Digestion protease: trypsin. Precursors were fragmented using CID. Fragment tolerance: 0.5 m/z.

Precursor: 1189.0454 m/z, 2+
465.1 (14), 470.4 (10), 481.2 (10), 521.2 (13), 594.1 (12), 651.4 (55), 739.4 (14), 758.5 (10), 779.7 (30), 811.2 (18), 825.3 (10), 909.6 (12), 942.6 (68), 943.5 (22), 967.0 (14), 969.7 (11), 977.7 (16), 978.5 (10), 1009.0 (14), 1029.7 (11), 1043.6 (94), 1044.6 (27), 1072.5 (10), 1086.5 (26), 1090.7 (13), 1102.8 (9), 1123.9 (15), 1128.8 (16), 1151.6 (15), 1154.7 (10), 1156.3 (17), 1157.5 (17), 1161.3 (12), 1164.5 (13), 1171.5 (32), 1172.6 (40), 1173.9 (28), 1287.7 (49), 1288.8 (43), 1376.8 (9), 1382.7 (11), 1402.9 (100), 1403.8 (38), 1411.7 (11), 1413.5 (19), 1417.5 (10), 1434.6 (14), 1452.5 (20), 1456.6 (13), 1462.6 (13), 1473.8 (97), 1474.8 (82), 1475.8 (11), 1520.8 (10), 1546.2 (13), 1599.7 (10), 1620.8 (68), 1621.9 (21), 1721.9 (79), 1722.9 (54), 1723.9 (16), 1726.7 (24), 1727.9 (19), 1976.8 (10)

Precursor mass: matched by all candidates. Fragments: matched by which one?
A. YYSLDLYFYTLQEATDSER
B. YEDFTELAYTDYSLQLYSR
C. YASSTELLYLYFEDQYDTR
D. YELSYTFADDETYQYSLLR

D

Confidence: 0.99
Ions assigned: y4-H2O at 470.4, y5 at 651.4, b6-H2O at 739.4, y13^2+ at 811.2, y7 at 942.6, y7 isotope at 943.5, y16-H2O^2+ at 977.7, y8 at 1043.6, y8 isotope at 1044.6, b9-H2O at 1072.5, y9-H2O at 1154.7, y9 at 1172.6, y10 at 1287.7, y10 isotope at 1288.8, y11 at 1402.9, y11 isotope at 1403.8, b12-H2O at 1417.5, y12 at 1473.8, y12 isotope at 1474.8, y13 at 1620.8, y13 isotope at 1621.9, y14 at 1721.9, y14 isotope at 1722.9, b14 at 1726.7, b14 isotope at 1727.9, b16 at 1976.8